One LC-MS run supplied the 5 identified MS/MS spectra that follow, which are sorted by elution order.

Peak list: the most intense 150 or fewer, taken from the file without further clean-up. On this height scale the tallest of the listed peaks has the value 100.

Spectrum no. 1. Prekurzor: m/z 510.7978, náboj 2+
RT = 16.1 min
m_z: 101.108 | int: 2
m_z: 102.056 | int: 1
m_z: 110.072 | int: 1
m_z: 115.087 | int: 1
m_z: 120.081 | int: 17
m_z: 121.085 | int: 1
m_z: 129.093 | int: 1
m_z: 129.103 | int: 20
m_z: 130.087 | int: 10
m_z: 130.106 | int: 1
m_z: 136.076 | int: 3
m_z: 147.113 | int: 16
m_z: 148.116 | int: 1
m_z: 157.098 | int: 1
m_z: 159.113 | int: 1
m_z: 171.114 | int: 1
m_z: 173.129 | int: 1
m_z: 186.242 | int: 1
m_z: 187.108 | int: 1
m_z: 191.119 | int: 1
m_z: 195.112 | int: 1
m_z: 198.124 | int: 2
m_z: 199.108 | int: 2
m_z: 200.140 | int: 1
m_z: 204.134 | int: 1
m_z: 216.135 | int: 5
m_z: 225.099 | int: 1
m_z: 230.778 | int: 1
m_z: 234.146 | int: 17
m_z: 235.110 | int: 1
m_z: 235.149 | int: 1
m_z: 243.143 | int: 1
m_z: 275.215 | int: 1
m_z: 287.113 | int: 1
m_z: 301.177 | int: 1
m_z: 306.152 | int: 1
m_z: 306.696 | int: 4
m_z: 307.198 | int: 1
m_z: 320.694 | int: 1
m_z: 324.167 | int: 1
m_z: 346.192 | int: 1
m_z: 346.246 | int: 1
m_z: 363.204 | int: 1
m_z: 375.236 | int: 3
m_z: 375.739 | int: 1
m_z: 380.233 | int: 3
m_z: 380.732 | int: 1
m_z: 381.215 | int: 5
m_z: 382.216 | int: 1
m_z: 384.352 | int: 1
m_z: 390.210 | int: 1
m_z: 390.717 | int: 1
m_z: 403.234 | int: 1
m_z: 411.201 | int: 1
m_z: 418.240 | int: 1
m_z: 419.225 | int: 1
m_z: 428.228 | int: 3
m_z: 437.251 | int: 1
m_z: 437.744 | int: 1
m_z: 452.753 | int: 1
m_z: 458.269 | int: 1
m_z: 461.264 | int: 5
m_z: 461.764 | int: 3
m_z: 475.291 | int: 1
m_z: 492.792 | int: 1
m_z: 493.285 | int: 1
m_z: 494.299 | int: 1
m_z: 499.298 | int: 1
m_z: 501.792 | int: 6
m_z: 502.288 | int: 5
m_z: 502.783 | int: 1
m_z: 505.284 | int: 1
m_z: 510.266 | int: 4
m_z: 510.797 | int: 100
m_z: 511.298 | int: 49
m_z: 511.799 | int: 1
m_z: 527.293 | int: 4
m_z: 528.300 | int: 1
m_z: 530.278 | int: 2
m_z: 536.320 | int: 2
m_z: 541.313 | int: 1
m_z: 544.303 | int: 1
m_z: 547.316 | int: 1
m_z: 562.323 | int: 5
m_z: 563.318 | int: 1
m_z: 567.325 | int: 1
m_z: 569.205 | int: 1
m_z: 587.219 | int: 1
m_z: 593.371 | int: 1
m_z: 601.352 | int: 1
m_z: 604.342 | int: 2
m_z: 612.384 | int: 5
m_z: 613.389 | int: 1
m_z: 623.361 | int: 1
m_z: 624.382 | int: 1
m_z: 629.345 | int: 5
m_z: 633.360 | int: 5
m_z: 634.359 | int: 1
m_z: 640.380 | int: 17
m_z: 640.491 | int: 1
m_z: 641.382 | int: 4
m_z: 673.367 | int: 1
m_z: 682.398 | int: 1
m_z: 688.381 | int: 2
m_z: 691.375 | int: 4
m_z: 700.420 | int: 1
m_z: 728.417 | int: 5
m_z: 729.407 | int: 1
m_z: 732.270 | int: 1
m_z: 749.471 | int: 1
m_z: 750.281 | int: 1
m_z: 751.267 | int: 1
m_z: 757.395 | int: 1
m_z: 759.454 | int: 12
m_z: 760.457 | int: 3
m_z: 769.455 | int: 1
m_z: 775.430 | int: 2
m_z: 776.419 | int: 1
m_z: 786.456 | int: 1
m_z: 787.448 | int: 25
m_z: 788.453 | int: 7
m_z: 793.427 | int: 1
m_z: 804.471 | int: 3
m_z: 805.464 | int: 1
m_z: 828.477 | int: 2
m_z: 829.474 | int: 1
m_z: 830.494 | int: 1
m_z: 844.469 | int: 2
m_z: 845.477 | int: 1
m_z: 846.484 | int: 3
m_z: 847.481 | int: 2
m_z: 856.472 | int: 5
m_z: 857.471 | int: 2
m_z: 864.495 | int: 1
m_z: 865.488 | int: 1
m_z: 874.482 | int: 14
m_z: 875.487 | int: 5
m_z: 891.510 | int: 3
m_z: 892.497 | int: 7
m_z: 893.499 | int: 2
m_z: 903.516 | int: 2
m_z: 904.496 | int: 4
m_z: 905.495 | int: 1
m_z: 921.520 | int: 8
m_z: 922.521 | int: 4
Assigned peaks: 147.113 y1, 234.146 y2, 381.215 y3, 494.299 y4, 593.371 y5, 749.471 y6, 375.236 y6 2+, 864.495 y7, 921.520 y8, 461.264 y8 2+, 157.098 b2, 428.228 b4, 527.293 b5, 640.380 b6, 320.694 b6 2+, 787.448 b7, 874.482 b8, 437.744 b8 2+, 130.087 y1-NH3, 216.135 y2-H2O, 363.204 y3-H2O, 846.484 y7-H2O, 903.516 y8-H2O, 904.496 y8-NH3, 452.753 y8-NH3 2+, 411.201 b4-NH3, 856.472 b8-H2O, 129.103 a2, 499.298 a5, 612.384 a6, 759.454 a7, 501.792 parent-H2O 2+, 510.797 parent 2+, 235.110 internal FS, 101.108 Imm-K, 120.081 Imm-F, 121.085 Imm-F isotope, 130.106 a2 isotope, 148.116 y1 isotope, 235.149 y2 isotope, 375.739 y6 2+ isotope, 382.216 y3 isotope, 461.764 y8 2+ isotope, 511.298 parent 2+ isotope, 511.799 parent 2+ 2nd isotope, 528.300 b5 isotope, 613.389 a6 isotope, 641.382 b6 isotope, 760.457 a7 isotope, 788.453 b7 isotope, 847.481 y7-H2O isotope, 857.471 b8-H2O isotope, 875.487 b8 isotope, 905.495 y8-NH3 isotope, 922.521 y8 isotope
First choice: VGDRVLFSK
Posterior probability: 0.99
Mass error: +4.6 ppm

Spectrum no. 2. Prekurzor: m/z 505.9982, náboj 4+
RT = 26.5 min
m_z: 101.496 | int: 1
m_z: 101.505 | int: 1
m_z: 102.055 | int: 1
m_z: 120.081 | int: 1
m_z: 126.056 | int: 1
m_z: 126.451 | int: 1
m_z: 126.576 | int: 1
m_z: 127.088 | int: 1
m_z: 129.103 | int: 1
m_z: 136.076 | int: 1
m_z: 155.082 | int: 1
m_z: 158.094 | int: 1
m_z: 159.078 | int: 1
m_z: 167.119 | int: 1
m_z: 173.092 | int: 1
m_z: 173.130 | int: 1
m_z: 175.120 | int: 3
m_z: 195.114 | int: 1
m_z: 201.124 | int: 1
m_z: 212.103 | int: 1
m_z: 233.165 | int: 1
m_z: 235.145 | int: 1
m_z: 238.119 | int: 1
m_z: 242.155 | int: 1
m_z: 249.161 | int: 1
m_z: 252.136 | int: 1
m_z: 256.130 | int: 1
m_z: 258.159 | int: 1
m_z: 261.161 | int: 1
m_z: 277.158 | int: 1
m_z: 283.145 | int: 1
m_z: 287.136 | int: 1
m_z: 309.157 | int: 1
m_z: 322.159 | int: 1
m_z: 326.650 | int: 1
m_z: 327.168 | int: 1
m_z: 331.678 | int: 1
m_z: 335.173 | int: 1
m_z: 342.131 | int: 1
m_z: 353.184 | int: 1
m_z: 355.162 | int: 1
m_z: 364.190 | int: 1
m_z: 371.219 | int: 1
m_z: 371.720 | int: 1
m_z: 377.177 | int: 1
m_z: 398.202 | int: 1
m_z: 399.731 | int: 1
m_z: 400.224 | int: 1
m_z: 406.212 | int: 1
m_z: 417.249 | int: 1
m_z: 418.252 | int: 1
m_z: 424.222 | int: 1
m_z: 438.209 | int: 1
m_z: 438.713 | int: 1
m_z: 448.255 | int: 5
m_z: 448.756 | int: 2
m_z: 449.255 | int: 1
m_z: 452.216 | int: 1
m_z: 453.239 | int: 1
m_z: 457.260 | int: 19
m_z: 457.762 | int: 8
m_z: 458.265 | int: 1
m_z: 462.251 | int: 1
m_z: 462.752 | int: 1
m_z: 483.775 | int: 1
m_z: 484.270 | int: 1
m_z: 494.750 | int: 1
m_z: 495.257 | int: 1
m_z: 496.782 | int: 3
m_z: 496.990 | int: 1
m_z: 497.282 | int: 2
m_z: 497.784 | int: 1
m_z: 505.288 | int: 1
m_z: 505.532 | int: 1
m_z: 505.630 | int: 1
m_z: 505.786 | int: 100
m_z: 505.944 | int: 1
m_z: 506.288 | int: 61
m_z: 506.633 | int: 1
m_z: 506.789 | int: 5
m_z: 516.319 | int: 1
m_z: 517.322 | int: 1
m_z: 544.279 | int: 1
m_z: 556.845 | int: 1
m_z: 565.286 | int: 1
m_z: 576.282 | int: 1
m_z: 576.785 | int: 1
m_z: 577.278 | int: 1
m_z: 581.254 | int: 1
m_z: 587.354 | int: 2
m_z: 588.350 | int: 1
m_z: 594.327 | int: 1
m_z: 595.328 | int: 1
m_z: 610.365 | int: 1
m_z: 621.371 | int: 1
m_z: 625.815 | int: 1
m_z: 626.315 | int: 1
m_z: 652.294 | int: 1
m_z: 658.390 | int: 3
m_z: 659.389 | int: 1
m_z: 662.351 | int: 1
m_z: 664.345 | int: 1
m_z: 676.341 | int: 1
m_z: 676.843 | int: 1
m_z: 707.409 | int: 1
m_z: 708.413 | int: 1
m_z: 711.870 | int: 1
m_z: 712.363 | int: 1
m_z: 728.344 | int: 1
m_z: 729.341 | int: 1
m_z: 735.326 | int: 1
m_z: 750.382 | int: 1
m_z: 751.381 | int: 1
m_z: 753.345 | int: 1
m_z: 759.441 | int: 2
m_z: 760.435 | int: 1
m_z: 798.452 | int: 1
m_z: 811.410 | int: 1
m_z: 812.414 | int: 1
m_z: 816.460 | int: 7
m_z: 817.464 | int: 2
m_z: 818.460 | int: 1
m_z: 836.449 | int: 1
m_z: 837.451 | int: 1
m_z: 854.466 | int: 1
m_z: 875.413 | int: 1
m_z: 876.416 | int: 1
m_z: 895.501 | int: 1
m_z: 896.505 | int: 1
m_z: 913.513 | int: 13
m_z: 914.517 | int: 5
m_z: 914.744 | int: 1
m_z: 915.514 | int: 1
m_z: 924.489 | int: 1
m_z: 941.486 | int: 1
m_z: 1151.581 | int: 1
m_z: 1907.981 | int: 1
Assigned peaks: 175.120 y1, 322.159 y2, 565.286 y4, 283.145 y4 2+, 728.344 y5, 875.413 y6, 438.209 y6 2+, 494.750 y7 2+, 1151.581 y8, 576.282 y8 2+, 625.815 y9 2+, 676.341 y10 2+, 711.870 y11 2+, 158.094 y1-NH3, 258.159 y2-CH4SO, 664.345 y5-CH4SO, 811.410 y6-CH4SO, 406.212 y6-CH4SO 2+, 462.752 y7-CH4SO 2+, 355.162 b3-H2O, 452.216 b4-H2O, 581.254 b5-H2O, 652.294 b6-H2O, 326.650 b6-H2O 2+, 753.345 b7-H2O, 377.177 b7-H2O 2+, 102.055 a1, 120.081 Imm-F, 136.076 Imm-Y, 438.713 y6 2+ isotope, 576.785 y8 2+ isotope, 626.315 y9 2+ isotope, 676.843 y10 2+ isotope, 729.341 y5 isotope, 812.414 y6-CH4SO isotope, 876.416 y6 isotope
First choice: EKDPEATVYIFYKDM(+15.99)R
Posterior probability: 0.90
Mass error: +1.2 ppm

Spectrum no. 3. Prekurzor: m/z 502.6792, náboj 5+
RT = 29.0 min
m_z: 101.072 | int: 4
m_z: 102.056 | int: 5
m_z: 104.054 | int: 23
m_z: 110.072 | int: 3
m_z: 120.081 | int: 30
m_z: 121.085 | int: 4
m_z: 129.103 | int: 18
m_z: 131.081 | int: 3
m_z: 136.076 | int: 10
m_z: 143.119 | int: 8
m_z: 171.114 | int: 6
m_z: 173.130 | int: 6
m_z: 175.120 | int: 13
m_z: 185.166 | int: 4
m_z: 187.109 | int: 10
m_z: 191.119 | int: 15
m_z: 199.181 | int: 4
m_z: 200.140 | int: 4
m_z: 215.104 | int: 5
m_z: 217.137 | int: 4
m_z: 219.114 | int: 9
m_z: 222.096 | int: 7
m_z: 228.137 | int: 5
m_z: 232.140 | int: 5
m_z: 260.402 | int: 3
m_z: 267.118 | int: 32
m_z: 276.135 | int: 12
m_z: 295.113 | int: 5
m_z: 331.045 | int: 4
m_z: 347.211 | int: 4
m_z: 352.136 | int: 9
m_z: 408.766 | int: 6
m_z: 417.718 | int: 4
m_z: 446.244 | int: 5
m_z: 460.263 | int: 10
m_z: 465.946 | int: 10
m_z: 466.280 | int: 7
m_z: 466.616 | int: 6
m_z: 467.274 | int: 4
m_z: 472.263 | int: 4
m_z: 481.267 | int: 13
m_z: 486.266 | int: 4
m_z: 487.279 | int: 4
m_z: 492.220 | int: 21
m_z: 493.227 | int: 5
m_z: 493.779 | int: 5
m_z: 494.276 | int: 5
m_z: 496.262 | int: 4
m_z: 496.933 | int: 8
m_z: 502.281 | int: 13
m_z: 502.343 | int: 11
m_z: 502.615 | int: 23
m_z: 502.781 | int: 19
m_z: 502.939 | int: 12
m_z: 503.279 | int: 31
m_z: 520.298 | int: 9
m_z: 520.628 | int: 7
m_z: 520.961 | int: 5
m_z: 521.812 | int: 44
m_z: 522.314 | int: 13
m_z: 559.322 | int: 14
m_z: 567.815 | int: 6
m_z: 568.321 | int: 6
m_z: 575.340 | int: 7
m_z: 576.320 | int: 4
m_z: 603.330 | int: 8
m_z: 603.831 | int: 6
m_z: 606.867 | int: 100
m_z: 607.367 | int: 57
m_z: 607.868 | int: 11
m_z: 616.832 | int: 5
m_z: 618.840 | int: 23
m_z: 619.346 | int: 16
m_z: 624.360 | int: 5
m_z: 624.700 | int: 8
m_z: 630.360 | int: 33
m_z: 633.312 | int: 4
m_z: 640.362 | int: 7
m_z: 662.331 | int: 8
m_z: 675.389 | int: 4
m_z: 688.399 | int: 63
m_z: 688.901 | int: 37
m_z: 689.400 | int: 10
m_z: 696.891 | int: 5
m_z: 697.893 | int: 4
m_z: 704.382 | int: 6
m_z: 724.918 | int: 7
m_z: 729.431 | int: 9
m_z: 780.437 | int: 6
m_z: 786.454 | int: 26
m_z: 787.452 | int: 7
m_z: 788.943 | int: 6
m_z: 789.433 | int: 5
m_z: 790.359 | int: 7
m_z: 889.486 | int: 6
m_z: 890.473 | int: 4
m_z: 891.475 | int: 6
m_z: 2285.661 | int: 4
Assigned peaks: 175.120 y1, 889.486 y7, 618.840 y10 2+, 675.389 y11 2+, 724.918 y12 2+, 788.943 y13 2+, 559.322 y14 3+, 492.220 b4, 662.331 b6, 417.718 b8 2+, 780.437 y13-NH3 2+, 101.072 Imm-Q, 102.056 Imm-E, 110.072 Imm-H, 136.076 Imm-Y, 493.227 b4 isotope, 619.346 y10 2+ isotope
First choice: RGDYLGATVQVIPHITNEIKER
Posterior probability: 0.90
Mass error: +5.9 ppm

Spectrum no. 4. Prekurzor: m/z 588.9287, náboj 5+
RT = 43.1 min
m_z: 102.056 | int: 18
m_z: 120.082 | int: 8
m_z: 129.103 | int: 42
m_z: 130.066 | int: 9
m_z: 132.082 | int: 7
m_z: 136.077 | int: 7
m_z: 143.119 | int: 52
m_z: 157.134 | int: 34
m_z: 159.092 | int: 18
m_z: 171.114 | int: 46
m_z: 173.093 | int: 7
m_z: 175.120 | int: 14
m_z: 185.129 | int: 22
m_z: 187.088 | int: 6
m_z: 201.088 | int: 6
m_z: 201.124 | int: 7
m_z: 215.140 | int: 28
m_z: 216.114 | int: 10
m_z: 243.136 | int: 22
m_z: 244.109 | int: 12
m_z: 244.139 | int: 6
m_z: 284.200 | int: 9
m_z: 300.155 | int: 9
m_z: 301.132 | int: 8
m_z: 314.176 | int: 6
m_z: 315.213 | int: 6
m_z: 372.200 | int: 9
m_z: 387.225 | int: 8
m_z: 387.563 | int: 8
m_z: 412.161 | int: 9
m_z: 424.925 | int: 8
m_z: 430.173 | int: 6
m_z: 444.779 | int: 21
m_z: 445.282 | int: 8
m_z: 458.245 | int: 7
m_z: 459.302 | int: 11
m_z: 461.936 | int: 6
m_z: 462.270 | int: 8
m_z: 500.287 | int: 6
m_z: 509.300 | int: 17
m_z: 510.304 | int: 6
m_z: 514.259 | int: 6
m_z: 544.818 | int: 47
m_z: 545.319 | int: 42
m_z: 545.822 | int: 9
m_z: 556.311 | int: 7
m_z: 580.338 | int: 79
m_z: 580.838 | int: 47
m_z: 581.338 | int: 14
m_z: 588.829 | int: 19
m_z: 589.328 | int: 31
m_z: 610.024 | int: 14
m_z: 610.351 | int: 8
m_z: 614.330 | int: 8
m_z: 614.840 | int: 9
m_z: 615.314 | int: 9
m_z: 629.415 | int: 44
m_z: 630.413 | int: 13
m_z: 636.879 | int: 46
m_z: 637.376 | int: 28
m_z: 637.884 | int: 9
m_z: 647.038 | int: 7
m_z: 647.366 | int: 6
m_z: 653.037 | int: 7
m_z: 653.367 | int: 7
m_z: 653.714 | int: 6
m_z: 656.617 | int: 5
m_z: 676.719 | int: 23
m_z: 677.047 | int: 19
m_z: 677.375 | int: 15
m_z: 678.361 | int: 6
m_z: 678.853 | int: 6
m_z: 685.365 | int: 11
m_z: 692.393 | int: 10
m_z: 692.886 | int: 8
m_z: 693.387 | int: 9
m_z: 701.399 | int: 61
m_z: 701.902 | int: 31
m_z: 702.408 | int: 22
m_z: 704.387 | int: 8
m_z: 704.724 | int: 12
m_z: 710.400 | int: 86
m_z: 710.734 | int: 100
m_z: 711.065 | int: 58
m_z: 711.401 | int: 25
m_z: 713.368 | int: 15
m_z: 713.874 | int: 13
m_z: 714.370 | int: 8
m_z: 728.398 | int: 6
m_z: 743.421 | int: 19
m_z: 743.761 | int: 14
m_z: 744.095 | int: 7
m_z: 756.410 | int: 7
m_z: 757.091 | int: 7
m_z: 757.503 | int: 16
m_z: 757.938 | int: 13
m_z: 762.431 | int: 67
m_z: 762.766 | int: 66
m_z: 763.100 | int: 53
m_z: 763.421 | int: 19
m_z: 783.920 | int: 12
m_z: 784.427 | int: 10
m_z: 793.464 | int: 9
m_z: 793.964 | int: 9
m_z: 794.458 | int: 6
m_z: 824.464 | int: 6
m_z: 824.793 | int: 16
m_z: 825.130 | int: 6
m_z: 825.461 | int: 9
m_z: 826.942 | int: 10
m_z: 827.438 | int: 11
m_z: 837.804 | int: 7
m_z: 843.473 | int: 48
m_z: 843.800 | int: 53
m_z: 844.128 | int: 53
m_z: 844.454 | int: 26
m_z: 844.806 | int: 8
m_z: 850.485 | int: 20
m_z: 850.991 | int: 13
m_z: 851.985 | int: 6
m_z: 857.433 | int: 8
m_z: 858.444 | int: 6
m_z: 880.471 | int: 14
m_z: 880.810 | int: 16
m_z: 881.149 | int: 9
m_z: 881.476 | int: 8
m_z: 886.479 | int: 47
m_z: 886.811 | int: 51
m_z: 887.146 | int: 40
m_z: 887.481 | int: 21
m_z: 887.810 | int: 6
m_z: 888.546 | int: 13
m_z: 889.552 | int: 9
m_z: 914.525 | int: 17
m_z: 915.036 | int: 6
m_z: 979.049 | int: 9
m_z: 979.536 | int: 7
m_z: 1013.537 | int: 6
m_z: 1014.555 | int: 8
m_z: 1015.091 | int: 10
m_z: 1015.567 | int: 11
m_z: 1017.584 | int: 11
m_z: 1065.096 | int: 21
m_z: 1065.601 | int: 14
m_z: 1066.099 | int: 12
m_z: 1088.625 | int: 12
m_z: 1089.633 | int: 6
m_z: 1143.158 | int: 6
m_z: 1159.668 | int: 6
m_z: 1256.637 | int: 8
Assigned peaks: 175.120 y1, 459.302 y4, 629.415 y6, 315.213 y6 2+, 757.503 y7, 888.546 y8, 444.779 y8 2+, 1017.584 y9, 509.300 y9 2+, 1088.625 y10, 544.818 y10 2+, 1159.668 y11, 580.338 y11 2+, 387.225 y11 3+, 636.879 y12 2+, 424.925 y12 3+, 701.399 y13 2+, 757.938 y14 2+, 793.464 y15 2+, 850.485 y16 2+, 914.525 y17 2+, 610.024 y17 3+, 979.049 y18 2+, 653.037 y18 3+, 1014.555 y19 2+, 676.719 y19 3+, 1065.096 y20 2+, 710.400 y20 3+, 743.421 y21 3+, 1143.158 y22 2+, 762.431 y22 3+, 824.464 y23 3+, 843.473 y24 3+, 886.479 y25 3+, 171.114 b2, 284.200 b3, 713.368 b7, 678.361 b13 2+, 500.287 y9-H2O 2+, 692.393 y13-H2O 2+, 143.119 a2, 157.134 internal AI-CO, 173.093 internal TA, 185.129 internal AI, 201.088 internal AE, 201.124 internal VT, 215.140 internal IE-CO, 216.114 internal GW-CO, 243.136 internal IE, 244.109 internal GW, 300.155 internal IEG, 301.132 internal GWG, 430.173 internal EGWG, 102.056 Imm-E, 159.092 Imm-W, 244.139 internal IE isotope, 387.563 y11 3+ isotope, 445.282 y8 2+ isotope, 545.319 y10 2+ isotope, 545.822 y10 2+ 2nd isotope, 580.838 y11 2+ isotope, 581.338 y11 2+ 2nd isotope, 630.413 y6 isotope, 637.376 y12 2+ isotope, 637.884 y12 2+ 2nd isotope, 653.367 y18 3+ isotope, 677.047 y19 3+ isotope, 677.375 y19 3+ 2nd isotope, 701.902 y13 2+ isotope, 702.408 y13 2+ 2nd isotope, 710.734 y20 3+ isotope, 711.065 y20 3+ 2nd isotope, 711.401 y20 3+ 3rd isotope, 714.370 b7 isotope, 743.761 y21 3+ isotope, 744.095 y21 3+ 2nd isotope, 762.766 y22 3+ isotope, 763.100 y22 3+ 2nd isotope, 793.964 y15 2+ isotope, 794.458 y15 2+ 2nd isotope, 824.793 y23 3+ isotope, 825.130 y23 3+ 2nd isotope, 825.461 y23 3+ 3rd isotope, 843.800 y24 3+ isotope, 844.128 y24 3+ 2nd isotope, 850.991 y16 2+ isotope, 886.811 y25 3+ isotope, 887.146 y25 3+ 2nd isotope, 887.481 y25 3+ 3rd isotope, 889.552 y8 isotope, 1065.601 y20 2+ isotope, 1066.099 y20 2+ 2nd isotope, 1089.633 y10 isotope
First choice: VAIEGWGVTAEKNALELAAEMKGLGVKR
Posterior probability: 0.99
Mass error: +5.7 ppm

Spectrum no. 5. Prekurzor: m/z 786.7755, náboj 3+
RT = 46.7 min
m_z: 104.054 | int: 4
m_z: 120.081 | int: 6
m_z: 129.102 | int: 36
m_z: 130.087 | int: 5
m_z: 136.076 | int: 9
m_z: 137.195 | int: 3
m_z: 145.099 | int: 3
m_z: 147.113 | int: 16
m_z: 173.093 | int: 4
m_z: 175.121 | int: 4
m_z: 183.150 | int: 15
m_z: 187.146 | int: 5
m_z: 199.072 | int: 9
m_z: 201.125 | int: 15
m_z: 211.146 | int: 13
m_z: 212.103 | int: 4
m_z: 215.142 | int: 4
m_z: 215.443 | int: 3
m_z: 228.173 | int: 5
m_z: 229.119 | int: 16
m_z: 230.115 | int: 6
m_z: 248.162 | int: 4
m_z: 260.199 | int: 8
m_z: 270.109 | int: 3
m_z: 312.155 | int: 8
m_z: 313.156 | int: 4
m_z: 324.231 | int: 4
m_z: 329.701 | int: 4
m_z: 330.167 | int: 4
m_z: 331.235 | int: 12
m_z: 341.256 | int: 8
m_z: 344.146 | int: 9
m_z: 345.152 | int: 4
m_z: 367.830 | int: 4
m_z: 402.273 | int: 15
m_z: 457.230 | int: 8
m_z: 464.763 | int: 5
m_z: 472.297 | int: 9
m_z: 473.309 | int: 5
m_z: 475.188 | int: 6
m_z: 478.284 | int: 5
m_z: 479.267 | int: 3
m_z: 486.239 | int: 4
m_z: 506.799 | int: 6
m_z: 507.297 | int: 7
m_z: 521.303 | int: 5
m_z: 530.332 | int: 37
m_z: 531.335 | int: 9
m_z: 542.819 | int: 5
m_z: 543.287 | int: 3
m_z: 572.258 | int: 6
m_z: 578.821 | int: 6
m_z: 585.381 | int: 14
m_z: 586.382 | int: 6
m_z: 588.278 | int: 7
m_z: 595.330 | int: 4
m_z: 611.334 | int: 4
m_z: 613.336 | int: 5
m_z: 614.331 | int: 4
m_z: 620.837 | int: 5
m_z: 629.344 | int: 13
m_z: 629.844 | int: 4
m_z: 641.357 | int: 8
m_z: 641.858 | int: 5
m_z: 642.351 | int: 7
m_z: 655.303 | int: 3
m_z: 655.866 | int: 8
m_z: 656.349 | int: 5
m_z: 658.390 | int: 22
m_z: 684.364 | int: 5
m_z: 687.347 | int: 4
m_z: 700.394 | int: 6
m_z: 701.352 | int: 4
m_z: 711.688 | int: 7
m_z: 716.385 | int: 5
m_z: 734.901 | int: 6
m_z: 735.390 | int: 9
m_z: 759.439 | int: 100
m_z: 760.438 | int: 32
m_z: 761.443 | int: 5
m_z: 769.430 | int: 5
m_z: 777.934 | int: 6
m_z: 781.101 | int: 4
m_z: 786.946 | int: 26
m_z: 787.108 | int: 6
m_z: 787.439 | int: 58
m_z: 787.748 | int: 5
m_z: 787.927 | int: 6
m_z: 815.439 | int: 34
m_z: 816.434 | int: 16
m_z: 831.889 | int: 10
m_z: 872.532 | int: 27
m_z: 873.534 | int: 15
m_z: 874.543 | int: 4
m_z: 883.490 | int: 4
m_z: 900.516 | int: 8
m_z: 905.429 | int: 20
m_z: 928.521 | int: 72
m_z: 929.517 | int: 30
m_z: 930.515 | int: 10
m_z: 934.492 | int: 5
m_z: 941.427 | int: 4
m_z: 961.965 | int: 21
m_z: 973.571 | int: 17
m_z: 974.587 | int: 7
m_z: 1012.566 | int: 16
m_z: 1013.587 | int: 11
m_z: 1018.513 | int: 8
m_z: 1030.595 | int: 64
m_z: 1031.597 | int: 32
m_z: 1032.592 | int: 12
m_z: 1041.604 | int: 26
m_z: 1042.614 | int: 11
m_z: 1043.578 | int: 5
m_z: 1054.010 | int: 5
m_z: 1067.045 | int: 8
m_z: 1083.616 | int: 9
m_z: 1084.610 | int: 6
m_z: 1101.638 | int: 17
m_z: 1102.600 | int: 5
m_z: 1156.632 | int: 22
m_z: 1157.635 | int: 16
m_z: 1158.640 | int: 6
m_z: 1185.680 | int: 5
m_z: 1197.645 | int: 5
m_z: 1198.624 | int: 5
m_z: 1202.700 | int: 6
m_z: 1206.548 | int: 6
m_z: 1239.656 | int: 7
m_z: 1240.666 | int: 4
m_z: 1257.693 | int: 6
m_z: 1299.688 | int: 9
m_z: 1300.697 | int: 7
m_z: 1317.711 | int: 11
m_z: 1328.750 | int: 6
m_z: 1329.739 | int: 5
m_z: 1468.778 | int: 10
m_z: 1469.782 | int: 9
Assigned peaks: 147.113 y1, 260.199 y2, 331.235 y3, 402.273 y4, 473.309 y5, 530.332 y6, 658.390 y7, 329.701 y7 2+, 759.439 y8, 872.532 y9, 973.571 y10, 1030.595 y11, 1101.638 y12, 1317.711 y14, 228.173 b2, 341.256 b3, 472.297 b4, 585.381 b5, 815.439 b7, 928.521 b8, 464.763 b8 2+, 1041.604 b9, 521.303 b9 2+, 1156.632 b10, 578.821 b10 2+, 1257.693 b11, 629.344 b11 2+, 129.102 y1-H2O, 130.087 y1-NH3, 641.357 y7-NH3, 478.284 y10-H2O 2+, 506.799 y11-H2O 2+, 1083.616 y12-H2O, 1299.688 y14-H2O, 211.146 b2-NH3, 324.231 b3-NH3, 620.837 b11-NH3 2+, 656.349 b12-NH3 2+, 684.364 b13-H2O 2+, 1468.778 b14-H2O, 734.901 b14-H2O 2+, 735.390 b14-NH3 2+, 934.492 b18-H2O 2+, 787.439 a7, 781.101 parent-NH3 3+, 145.099 internal TA-CO, 173.093 internal TA, 201.125 internal ID-CO, 212.103 internal TQ-H2O, 229.119 internal ID, 230.115 internal TQ, 312.155 internal IDT-H2O, 330.167 internal IDT, 344.146 internal IDD, 457.230 internal IDDI, 475.188 internal MIDD, 104.054 Imm-M, 345.152 internal IDD isotope, 507.297 y11-H2O 2+ isotope, 531.335 y6 isotope, 586.382 b5 isotope, 629.844 b11 2+ isotope, 760.438 y8 isotope, 761.443 y8 2nd isotope, 873.534 y9 isotope, 874.543 y9 2nd isotope, 929.517 b8 isotope, 930.515 b8 2nd isotope, 1031.597 y11 isotope, 1032.592 y11 2nd isotope, 1042.614 b9 isotope, 1084.610 y12-H2O isotope, 1157.635 b10 isotope, 1158.640 b10 2nd isotope, 1300.697 y14-H2O isotope, 1469.782 b14-H2O isotope
First choice: KVIMIDDIIDTAGTITQGAAALK
Posterior probability: 0.99
Mass error: +7.2 ppm

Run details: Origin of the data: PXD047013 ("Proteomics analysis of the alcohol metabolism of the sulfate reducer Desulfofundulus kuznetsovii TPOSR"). Sample: Desulfofundulus sp. TPOSR. Sample conditions: strain: TPOSR (DSM 110707); genome: GCF_011393055.1; material: cells; treatment: lactate (20 mM) as electron donor; time: mid-exponential phase. Protease for the digest: trypsin. Measured on Orbitrap Exploris 480 (HCD).